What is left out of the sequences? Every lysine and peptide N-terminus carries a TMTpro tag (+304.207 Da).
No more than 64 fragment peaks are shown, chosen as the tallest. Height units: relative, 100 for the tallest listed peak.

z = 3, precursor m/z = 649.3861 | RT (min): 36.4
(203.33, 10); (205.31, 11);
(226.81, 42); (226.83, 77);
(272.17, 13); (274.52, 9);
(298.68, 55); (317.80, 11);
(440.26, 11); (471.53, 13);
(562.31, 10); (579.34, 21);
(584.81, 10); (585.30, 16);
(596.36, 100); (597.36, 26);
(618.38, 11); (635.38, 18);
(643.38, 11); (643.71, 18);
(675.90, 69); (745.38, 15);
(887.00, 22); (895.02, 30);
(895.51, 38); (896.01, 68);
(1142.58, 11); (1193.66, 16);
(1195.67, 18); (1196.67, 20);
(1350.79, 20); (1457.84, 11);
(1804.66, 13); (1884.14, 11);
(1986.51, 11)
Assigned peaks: y2 = 272.17, y5 = 596.36, y5^2 = 298.68, b5^2 = 618.38, b6 = 1350.79, b6^2 = 675.90, y5-NH3 = 579.34, precursor-H2O^3 = 643.38, precursor-NH3^3 = 643.71
Suggested sequence: QKLEQDPARPR
ID confidence: strong
Competing matches: none in contention
Mods: only the fixed ones
Elemental formula: C72[13C]14H146N22[15N]4O24
Theoretical neutral mass: 1945.1354 Da
Precursor error: +0.5 ppm
Bond coverage: 3 of 10
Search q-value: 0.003
Precursor neutral mass: 1945.136 Da
Order not fixed by the main ion series: Q1-Q5, P7-R9, P10-R11

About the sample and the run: Protein digestion was performed with trypsin. The mass spectrometer was Orbitrap Fusion Lumos.